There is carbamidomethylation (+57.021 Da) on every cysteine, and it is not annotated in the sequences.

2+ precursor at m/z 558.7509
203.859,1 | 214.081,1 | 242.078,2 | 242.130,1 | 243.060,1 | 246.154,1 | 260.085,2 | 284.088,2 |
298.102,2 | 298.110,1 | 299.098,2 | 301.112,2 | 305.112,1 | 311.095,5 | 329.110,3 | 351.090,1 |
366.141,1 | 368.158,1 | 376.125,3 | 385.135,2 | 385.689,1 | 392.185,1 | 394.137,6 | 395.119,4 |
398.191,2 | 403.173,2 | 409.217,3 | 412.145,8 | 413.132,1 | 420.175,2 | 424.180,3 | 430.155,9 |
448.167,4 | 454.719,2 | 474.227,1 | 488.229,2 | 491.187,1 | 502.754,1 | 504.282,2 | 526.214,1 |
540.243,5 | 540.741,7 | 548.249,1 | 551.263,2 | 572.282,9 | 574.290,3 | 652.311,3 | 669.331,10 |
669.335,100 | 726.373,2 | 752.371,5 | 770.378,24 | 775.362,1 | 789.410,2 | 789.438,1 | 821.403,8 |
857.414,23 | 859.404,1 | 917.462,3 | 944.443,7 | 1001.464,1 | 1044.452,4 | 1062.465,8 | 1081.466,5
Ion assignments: b3-H2O+ = 242.078, b3-NH3+ = 243.060, y2+ = 246.154, b3+ = 260.085, b4-H2O+ = 329.110, y6++ = 385.689, y3+ = 409.217, b5-H2O+ = 430.155, b5+ = 448.167, y4+ = 572.282, y5-NH3+ = 652.311, y5+ = 669.335, y6-H2O+ = 752.371, y6+ = 770.378, y7+ = 857.414, y8+ = 944.443, y9+ = 1001.464
Proposed sequence: N(deam)GSSTPYYAR
Assignment confidence: 99%
Modifications: deamidation on N1; Calculated monoisotopic mass: 1115.4884 Da; Precursor mass error: -1.0 ppm; Explained intensity: 60%; From protein: Type I secretion outer membrane protein RsaFa (rsaFa, A0A0H3C731); Taxon: Caulobacter vibrioides; Order not shown by the fragments: A9-R10

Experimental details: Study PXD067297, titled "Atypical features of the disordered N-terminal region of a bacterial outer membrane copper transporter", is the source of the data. Source organism: Caulobacter vibrioides NA1000. Experimental condition: strain: NA1000; medium: PYE. The proteins had been digested by trypsin. The data come from timsTOF Pro.